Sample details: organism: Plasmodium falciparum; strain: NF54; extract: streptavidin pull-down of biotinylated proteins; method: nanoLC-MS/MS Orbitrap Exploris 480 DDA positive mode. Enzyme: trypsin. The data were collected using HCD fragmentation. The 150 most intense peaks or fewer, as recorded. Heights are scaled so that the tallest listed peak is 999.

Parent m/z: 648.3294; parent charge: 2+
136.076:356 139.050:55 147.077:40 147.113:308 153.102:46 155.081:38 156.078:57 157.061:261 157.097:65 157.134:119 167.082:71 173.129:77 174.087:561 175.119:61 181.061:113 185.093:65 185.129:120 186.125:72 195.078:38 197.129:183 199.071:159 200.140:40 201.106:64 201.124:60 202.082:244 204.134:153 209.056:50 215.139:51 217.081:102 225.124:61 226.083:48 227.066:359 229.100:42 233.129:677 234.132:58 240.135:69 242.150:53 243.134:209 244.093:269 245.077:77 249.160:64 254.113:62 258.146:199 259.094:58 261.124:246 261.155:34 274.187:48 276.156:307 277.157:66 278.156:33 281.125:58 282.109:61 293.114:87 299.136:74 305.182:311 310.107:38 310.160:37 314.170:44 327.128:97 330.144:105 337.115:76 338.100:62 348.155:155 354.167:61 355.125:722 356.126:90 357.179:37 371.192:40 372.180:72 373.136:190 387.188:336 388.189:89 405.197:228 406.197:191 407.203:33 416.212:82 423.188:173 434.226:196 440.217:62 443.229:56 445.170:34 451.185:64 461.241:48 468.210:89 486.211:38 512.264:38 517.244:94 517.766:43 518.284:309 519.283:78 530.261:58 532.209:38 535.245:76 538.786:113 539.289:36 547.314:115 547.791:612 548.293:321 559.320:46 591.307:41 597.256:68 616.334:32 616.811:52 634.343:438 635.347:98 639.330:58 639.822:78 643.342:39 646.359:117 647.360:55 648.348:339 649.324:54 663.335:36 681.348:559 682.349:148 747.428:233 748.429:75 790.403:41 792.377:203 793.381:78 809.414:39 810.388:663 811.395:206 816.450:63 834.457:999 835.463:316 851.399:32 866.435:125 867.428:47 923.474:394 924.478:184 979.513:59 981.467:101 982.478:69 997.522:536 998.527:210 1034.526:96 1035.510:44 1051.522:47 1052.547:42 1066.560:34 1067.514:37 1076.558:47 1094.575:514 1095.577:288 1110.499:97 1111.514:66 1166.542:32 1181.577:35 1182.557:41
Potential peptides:
1) NSPYSLSIETGK (prob. 99%)
Modifications: none
Chemical formula: C56H90N14O21
Precursor mass error: +2.9 ppm
Bond coverage: 11 of 11
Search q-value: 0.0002
Order not shown by the fragments: none
Marked peaks:
m/z 136.076: immonium Y
m/z 147.113: y1
m/z 174.087: a2
m/z 186.125: y2-H2O
m/z 202.082: b2
m/z 204.134: y2
m/z 281.125: b3-H2O
m/z 282.109: b3-NH3
m/z 299.136: b3
m/z 305.182: y3
m/z 330.144: internal-SPY-H2O
m/z 348.155: internal-SPY
m/z 416.212: y4-H2O
m/z 434.226: y4
m/z 445.170: b4-NH3
m/z 461.241: internal-PYSL
m/z 532.209: b5-NH3
m/z 538.786: y10-H2O++
m/z 539.289: y10-H2O++ iso1
m/z 547.314: y5
m/z 547.791: y10++
m/z 548.293: y10++ iso1
m/z 591.307: y11++
m/z 616.334: y6-H2O
m/z 634.343: y6
m/z 635.347: y6 iso1
m/z 639.330: p-H2O++
m/z 639.822: p-NH3++
m/z 747.428: y7
m/z 748.429: y7 iso1
m/z 816.450: y8-H2O
m/z 834.457: y8
m/z 835.463: y8 iso1
m/z 979.513: y9-H2O
m/z 997.522: y9
m/z 998.527: y9 iso1
m/z 1076.558: y10-H2O
m/z 1094.575: y10
m/z 1095.577: y10 iso1
Apparently also in the isolation window: EDQLEYLEEK, charge 2, m/z 648.30; its peaks: b2 245.077, y2 276.156, b3 373.136, y3 405.197, y4 518.284, y5 681.348, y6 810.388, y7 923.474